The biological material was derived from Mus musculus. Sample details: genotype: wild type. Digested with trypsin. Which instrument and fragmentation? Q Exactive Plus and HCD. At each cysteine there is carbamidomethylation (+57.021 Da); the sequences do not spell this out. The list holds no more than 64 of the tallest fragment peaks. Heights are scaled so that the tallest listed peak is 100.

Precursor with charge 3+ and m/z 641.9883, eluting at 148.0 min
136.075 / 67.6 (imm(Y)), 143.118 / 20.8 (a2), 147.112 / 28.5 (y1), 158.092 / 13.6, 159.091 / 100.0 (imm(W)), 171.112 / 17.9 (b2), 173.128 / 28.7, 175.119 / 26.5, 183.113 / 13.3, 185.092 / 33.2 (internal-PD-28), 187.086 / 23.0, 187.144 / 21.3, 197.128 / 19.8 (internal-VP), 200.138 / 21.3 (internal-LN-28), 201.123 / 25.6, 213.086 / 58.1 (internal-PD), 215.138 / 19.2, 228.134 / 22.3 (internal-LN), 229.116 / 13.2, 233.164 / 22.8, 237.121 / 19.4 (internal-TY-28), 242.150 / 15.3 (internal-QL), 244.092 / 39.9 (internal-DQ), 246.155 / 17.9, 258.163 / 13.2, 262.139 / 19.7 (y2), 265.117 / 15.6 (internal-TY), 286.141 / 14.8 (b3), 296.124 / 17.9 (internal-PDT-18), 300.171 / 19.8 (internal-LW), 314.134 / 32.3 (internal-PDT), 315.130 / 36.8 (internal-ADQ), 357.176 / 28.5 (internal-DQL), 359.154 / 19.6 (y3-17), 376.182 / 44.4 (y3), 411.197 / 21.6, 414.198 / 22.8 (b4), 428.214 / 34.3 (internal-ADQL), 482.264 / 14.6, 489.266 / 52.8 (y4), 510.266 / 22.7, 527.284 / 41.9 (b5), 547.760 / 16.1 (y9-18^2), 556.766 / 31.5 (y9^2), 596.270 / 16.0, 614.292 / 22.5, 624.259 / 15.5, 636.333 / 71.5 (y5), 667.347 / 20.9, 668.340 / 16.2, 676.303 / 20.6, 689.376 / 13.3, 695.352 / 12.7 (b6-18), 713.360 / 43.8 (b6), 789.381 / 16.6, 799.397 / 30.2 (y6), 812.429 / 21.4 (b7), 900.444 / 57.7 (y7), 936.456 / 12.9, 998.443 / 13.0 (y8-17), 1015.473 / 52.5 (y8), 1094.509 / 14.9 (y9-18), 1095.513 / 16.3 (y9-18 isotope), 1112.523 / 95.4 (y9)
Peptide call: VADQLWVPDTYFLNDK (confidence 99%)
Chemical formula: C90H130N20O27; Precursor error: +0.9 ppm; Matched intensity: 75%; Stretches of unproven order: V1-A2